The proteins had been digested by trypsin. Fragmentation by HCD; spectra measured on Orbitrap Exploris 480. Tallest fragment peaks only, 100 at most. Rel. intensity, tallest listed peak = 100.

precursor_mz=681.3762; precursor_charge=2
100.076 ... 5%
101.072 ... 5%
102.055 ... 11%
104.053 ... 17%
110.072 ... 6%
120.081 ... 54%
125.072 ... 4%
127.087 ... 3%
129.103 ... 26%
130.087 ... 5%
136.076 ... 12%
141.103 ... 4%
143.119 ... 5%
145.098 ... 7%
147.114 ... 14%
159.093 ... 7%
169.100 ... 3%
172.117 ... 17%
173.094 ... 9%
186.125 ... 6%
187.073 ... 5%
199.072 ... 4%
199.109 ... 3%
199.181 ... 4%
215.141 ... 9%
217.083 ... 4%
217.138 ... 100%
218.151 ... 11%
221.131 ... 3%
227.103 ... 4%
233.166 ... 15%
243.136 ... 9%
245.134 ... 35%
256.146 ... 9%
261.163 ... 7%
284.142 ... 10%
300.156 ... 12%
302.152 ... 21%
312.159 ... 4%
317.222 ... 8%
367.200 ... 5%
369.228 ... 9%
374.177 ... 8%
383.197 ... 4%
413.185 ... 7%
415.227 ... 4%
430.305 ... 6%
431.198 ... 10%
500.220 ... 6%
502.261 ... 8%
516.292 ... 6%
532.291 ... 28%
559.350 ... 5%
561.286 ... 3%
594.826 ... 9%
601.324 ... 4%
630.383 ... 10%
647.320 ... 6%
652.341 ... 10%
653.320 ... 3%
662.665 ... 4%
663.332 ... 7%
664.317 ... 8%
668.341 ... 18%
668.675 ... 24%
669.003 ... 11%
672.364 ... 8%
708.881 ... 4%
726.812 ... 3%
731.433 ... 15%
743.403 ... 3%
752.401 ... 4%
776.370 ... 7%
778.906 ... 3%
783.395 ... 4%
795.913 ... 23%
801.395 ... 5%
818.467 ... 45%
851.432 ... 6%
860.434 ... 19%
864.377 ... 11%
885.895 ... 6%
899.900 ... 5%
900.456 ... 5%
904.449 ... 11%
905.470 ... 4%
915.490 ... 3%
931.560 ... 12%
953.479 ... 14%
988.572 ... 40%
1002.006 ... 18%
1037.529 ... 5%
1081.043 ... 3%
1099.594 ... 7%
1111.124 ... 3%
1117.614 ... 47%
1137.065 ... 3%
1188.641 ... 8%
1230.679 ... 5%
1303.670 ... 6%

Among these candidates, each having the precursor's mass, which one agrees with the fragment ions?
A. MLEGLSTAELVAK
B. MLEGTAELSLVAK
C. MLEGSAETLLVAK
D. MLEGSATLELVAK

Answer: A
Matched b and y ions stand at 14 for A, 11 for B, 11 for C and 12 for D.

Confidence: 99%
Fragment ions:
m/z 102.055: imm E
m/z 104.053: imm M
m/z 129.103: y1-H2O
m/z 130.087: y1-NH3
m/z 147.114: y1
m/z 217.138: a2
m/z 218.151: y2
m/z 245.134: b2
m/z 300.156: internal LEG
m/z 317.222: y3
m/z 374.177: b3
m/z 413.185: b4-H2O
m/z 430.305: y4
m/z 431.198: b4
m/z 559.350: y5
m/z 630.383: y6
m/z 672.364: prec-H2O++
m/z 731.433: y7
m/z 818.467: y8
m/z 931.560: y9
m/z 988.572: y10
m/z 1099.594: y11-H2O
m/z 1117.614: y11
Looks chimeric with: ATFIESAPWESSIDGKVKEDYPPR (4+), giving b2 173.094, y3 369.228, y4 532.291, y5 647.320, y10 1188.641, y11 1303.670